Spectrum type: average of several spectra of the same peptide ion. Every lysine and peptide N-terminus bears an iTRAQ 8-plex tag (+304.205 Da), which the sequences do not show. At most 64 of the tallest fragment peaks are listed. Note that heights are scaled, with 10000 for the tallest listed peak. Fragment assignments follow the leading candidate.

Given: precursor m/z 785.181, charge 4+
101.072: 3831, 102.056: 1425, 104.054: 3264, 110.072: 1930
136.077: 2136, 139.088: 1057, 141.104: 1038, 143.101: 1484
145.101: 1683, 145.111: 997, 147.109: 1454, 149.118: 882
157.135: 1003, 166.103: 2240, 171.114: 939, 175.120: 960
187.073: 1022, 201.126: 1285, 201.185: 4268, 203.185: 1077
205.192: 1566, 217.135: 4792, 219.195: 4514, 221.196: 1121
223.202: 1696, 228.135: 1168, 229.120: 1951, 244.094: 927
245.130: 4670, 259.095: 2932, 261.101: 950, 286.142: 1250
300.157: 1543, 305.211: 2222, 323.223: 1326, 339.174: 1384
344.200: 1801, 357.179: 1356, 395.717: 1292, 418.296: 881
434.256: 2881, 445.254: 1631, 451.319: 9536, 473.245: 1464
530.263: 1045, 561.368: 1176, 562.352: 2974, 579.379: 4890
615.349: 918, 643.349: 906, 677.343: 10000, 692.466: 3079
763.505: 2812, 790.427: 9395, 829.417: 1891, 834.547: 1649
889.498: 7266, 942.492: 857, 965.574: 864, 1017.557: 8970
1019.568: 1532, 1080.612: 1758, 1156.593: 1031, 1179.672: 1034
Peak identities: [(101.07, "imm(Q)"), (102.06, "imm(E)"), (104.05, "imm(M)"), (171.11, "GL internal"), (187.07, "EG internal"), (201.13, "DL-CO internal"), (217.14, "PF-CO internal"), (228.14, "VQ internal"), (229.12, "DL internal"), (244.09, "QD internal"), (245.13, "PF internal"), (286.14, "VEG internal"), (300.16, "EGL internal"), (305.21, "intact tag"), (344.20, "PFV internal"), (357.18, "QDL internal"), (434.26, "b1"), (451.32, "y1"), (473.25, "PFVE internal"), (530.26, "PFVEG internal"), (561.37, "y2-H2O"), (562.35, "y2-NH3"), (579.38, "y2"), (643.35, "PFVEGL internal"), (677.34, "b3"), (692.47, "y3"), (763.51, "y4"), (790.43, "b4"), (834.55, "y5"), (889.50, "b5"), (965.57, "y6"), (1017.56, "b6"), (1080.61, "y7"), (1179.67, "y8")]
Putative peptide: EQDLVQPFVEGLADIVDMAAIQK (0.99)
Modifications: only the fixed ones
Formula: C126[13C]14H229N33[15N]2O43S
Source protein: Phosphoglucomutase (pgm, P36938)
Position in protein: 204-226
Residues the ladder does not order: Q2-D3, P7-I15

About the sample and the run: Sample species: Escherichia coli. Dissociation method: HCD.